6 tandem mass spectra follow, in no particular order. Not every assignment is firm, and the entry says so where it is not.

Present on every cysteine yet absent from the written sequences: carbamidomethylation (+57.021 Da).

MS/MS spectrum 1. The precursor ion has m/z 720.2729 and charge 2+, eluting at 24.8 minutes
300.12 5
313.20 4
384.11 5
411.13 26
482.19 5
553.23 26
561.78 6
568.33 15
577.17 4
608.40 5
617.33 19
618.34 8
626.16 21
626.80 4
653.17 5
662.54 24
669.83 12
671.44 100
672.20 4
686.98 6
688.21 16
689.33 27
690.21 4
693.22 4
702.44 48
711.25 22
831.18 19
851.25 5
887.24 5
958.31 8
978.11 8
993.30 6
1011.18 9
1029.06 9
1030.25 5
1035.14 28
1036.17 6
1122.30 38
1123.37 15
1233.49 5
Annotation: 411.13 is y3, 482.19 is y4, 553.23 is y5, 831.18 is y7, 978.11 is y8, 1035.14 is y9, 1122.30 is y10, 561.78 is y10 2+, 626.16 is y11 2+, 669.83 is y12 2+, 887.24 is b8, 958.31 is b9, 1029.06 is b10, 313.20 is y3-H3PO4, 384.11 is y4-H3PO4, 1233.49 is y11-H2O, 577.17 is y11-H3PO4 2+, 617.33 is y11-H2O 2+, 300.12 is b3-H2O, 1011.18 is b10-H2O, 671.44 is precursor-H3PO4 2+, 711.25 is precursor-H2O 2+, 1030.25 is b10 iso1, 1036.17 is y9 iso1, 1123.37 is y10 iso1
Suggested sequence: TSESGM(+15.99)DYAAS(+79.97)PK
ID confidence: 0.99
Calculated monoisotopic mass: 1438.5323 Da; Protein: Synaptonemal complex protein 2 (Sycp2, Q9CUU3); Position in protein: 517-529; Observed mass: 1438.531 Da

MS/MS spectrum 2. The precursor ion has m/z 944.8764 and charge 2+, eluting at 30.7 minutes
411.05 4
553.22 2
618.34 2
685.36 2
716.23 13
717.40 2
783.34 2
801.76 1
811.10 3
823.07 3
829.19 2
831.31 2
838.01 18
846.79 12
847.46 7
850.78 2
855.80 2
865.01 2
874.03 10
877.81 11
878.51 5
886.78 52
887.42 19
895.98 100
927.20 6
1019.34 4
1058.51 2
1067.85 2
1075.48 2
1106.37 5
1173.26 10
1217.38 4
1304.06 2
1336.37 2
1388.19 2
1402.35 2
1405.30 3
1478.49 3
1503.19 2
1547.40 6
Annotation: 411.05 is y3, 553.22 is y5, 716.23 is y6, 831.31 is y7, 1019.34 is y9, 1106.37 is y10, 1402.35 is y12, 783.34 is b7, 927.20 is b9, 1173.26 is b11, 1336.37 is b12, 1478.49 is b14, 1217.38 is y11-H2O, 1405.30 is y13-H3PO4, 850.78 is y15-H2O 2+, 685.36 is b7-H3PO4, 829.19 is b9-H3PO4, 1075.48 is b11-H3PO4, 1547.40 is b15-H3PO4, 895.98 is precursor-H3PO4 2+, 717.40 is y6 iso1
Suggested sequence: AVSKTS(+79.97)ESGMDYAAS(+79.97)PK
ID confidence: 0.65
Other contenders: AVS(+79.97)KTSESGMDYAAS(+79.97)PK (confidence 0.15); AVSKTSES(+79.97)GMDYAAS(+79.97)PK (confidence 0.10); AVSKT(+79.97)SESGMDYAAS(+79.97)PK (confidence 0.05)
Same sequence; the site is what is uncertain.
Protein: Synaptonemal complex protein 2 (Sycp2, Q9CUU3); Position in protein: 513-529; Observed mass: 1887.738 Da

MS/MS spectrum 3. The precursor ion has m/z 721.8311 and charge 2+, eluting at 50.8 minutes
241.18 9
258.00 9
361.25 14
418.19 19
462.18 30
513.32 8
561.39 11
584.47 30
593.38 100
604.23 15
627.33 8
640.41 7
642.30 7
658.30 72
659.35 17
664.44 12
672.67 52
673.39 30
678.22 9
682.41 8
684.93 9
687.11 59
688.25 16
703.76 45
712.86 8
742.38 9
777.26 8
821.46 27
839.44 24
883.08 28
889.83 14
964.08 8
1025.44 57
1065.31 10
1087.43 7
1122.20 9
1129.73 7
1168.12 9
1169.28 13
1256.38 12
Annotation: 361.25 is y3, 462.18 is y4, 561.39 is y5, 658.30 is y6, 839.44 is y7, 1025.44 is y8, 513.32 is y8 2+, 593.38 is y9 2+, 258.00 is b2, 418.19 is b3, 604.23 is b4, 640.41 is y6-H2O, 821.46 is y7-H2O, 1087.43 is y9-H3PO4, 584.47 is y9-H2O 2+, 672.67 is precursor-H3PO4 2+, 712.86 is precursor-H2O 2+, 659.35 is y6 iso1
Suggested sequence: WACWT(+79.97)PVTTIK
ID confidence: 0.99
Calculated monoisotopic mass: 1441.6465 Da; Protein: Synaptonemal complex protein 2 (Sycp2, Q9CUU3); Position in protein: 604-614; Observed mass: 1441.648 Da

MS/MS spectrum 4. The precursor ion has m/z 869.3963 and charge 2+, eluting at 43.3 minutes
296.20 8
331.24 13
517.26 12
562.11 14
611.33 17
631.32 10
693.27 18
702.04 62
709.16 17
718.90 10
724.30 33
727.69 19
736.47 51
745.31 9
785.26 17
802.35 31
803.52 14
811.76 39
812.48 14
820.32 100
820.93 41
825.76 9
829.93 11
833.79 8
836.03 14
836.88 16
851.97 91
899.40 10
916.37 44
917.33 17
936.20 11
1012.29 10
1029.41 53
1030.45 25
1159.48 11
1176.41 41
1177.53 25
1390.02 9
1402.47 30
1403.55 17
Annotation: 331.24 is y3, 517.26 is y5, 631.32 is y6, 745.31 is y7, 802.35 is y8, 916.37 is y9, 1029.41 is y10, 1176.41 is y11, 1402.47 is y13, 702.04 is y13 2+, 833.79 is y15 2+, 562.11 is b5, 709.16 is b6, 936.20 is b8, 899.40 is y9-NH3, 1159.48 is y11-NH3, 736.47 is y14-H3PO4 2+, 724.30 is b7-H3PO4, 785.26 is y8-NH3 or y14 2+, 820.32 is precursor-H3PO4 2+, 803.52 is y8 iso1, 917.33 is y9 iso1, 1030.45 is y10 iso1, 1177.53 is y11 iso1, 1403.55 is y13 iso1
Suggested sequence: APS(+79.97)PEFLNGNNSVVGR
ID confidence: 0.90
Calculated monoisotopic mass: 1736.7883 Da; Protein: Synaptonemal complex protein 2 (Sycp2, Q9CUU3); Position in protein: 1122-1137; Observed mass: 1736.778 Da

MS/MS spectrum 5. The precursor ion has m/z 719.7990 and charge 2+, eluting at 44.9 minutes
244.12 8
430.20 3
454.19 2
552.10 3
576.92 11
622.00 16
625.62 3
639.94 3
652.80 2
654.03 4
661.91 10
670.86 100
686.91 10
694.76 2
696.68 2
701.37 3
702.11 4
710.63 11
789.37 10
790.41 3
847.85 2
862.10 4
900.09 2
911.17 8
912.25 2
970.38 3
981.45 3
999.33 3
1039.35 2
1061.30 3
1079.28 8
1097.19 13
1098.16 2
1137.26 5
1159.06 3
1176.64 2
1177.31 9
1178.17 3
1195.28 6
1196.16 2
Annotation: 244.12 is y2, 430.20 is y4, 789.37 is y7, 970.38 is y8, 1137.26 is y9, 625.62 is y10 2+, 862.10 is b7, 1195.28 is b10, 1039.35 is y9-H3PO4, 552.10 is b5-H3PO4, 911.17 is b8-H3PO4, 1079.28 is b9-NH3, 1097.19 is b10-H3PO4, 1177.31 is b10-H2O, 622.00 is a5, 576.92 is y10-H3PO4 2+ or y5, 670.86 is precursor-H3PO4 2+, 710.63 is precursor-H2O 2+, 790.41 is y7 iso1, 912.25 is b8-H3PO4 iso1, 1098.16 is b10-H3PO4 iso1, 1178.17 is b10-H2O iso1, 1196.16 is b10 iso1
Suggested sequence: TSLS(+79.97)T(+79.97)PDFSVPK
ID confidence: 0.85
Other contenders: TS(+79.97)LST(+79.97)PDFSVPK (confidence 0.05); T(+79.97)SLST(+79.97)PDFSVPK (confidence 0.05)
Same sequence; the site is what is uncertain.
Calculated monoisotopic mass: 1437.5830 Da; Protein: Synaptonemal complex protein 2 (Sycp2, Q9CUU3); Position in protein: 1309-1320; Observed mass: 1437.583 Da

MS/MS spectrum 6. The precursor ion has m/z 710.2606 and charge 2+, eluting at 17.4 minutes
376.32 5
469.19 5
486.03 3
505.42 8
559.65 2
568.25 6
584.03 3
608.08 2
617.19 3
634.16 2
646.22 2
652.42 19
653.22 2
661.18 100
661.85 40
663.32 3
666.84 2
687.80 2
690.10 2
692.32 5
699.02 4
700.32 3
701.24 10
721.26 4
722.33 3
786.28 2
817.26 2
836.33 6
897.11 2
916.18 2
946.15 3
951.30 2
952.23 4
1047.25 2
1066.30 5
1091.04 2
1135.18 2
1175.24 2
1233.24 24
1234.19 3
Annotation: 376.32 is y3, 505.42 is y4, 634.16 is y5, 721.26 is y6, 836.33 is y7, 1066.30 is y9, 1233.24 is y10, 469.19 is b4, 584.03 is b5, 699.02 is b6, 786.28 is b7, 568.25 is y10-H3PO4 2+, 486.03 is b5-H3PO4, 817.26 is b8-H3PO4, 946.15 is b9-H3PO4, 1047.25 is b10-H3PO4, 1175.24 is b11-H3PO4, 661.18 is precursor-H3PO4 2+, 701.24 is precursor-H2O 2+, 1234.19 is y10 iso1
Suggested sequence: SVS(+79.97)DDDSEETQK
ID confidence: 0.99
Calculated monoisotopic mass: 1418.5086 Da; Protein: Synaptonemal complex protein 2 (Sycp2, Q9CUU3); Position in protein: 644-655; Observed mass: 1418.507 Da

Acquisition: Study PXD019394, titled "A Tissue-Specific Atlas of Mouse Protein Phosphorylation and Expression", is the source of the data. Sample from Mus musculus. Cleaved with trypsin. For these measurements the instrument was LTQ Orbitrap and fragmentation was done by CID. Fragments were measured at unit resolution, so match them within 0.5 m/z.